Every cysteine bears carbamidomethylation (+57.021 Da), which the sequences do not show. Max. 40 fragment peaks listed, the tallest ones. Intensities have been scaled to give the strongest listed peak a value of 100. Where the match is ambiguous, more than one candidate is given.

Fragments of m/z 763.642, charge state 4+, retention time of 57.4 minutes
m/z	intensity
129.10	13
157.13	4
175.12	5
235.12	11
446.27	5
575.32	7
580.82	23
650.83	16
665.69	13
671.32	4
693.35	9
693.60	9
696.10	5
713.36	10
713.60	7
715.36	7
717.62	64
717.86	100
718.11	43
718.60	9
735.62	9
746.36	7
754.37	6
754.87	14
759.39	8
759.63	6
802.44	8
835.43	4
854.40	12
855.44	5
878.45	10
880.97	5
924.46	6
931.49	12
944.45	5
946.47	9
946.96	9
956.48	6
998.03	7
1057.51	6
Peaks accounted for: y1 175.12 | y4 446.27 | y5 575.32 | y7 802.44 | y8 931.49 | y10++ 580.82 | y16++ 880.97 | y18++ 998.03 | y18+++ 665.69 | y24+++ 878.45 | y25++++ 693.35 | y26+++ 956.48 | y26++++ 717.62 | b10 1057.51 | b18++ 946.47 | a2 157.13 | precursor-NH3++++ 759.39 | y25++++ 13C 693.60 | y26++++ 13C 717.86 | y26++++ 13C2 718.11
Best match: LAPHMQNAGHPHALSTLDTKENLEGTLR
Confidence: 90%
PTMs: none | Calculated mass: 3050.5356 Da | Bond coverage: 11 of 27 | Protein match: LIM domain kinase 2 (LIMK2, P53671) | Protein's organism: Homo sapiens | Precursor neutral mass: 3050.539 Da

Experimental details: Organism of origin: Homo sapiens. Sample conditions: material: cultured breast cancer cells. Enzyme: trypsin. Precursors were fragmented using HCD.